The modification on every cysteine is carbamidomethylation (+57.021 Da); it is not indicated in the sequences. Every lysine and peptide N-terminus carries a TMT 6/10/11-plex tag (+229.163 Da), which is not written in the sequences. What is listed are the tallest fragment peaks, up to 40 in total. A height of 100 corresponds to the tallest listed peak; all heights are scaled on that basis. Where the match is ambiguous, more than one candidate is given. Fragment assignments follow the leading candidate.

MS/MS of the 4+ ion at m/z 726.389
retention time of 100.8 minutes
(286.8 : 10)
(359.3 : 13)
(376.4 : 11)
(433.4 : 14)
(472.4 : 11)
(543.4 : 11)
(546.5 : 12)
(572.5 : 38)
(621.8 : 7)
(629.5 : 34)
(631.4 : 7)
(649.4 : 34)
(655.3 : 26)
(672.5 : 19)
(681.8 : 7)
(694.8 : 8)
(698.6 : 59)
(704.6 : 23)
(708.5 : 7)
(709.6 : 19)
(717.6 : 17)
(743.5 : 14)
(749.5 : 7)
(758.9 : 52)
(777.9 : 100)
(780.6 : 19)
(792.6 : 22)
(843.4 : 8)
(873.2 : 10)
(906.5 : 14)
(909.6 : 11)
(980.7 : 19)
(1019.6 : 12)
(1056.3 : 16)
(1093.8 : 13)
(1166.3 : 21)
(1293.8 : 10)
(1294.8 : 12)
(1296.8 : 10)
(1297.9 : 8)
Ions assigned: 777.9: y19 3+ or b19 3+; 758.9: b18 3+; 572.5: y3 or b3; 629.5: y4; 704.6: b17 3+; 792.6: y5; 1166.3: b19 2+ or y19 2+; 1056.3: b17 2+; 359.3: y1-NH3; 1093.8: y8-H2O; 376.4: y1; 286.8: y3 2+ or b3 2+; 621.8: b15 3+
Peptide: QLTLQHHM(+15.99)GSADLNATFYGPVK (0.90)
Modifications: oxidation on M8
Molecular formula: C124[13C]8H206N32[15N]2O37S
Theoretical neutral mass: 2901.5213 Da
Intensity explained: 47%
Cleavages seen: 4 of 21
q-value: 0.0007
Precursor neutral mass: 2901.527 Da
Residues the ladder does not order: Q1-A15, T16-F17, G19-V21

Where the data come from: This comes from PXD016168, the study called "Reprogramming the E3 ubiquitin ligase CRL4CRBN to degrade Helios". Species sampled: Homo sapiens. Recorded for this sample: run type: fraction series; strain: Jurkat; material: cells; health: T-cell acute lymphoblastic leukemia cell line; time: 4 hours; tmt channels: vehicle (DMSO) x3, ALV1 1 µM, ALV2 1 µM; fraction: 18. Enzyme: trypsin. Setup: Orbitrap Fusion Lumos, CID. Low-resolution MS/MS; allow 0.5 m/z on fragment masses.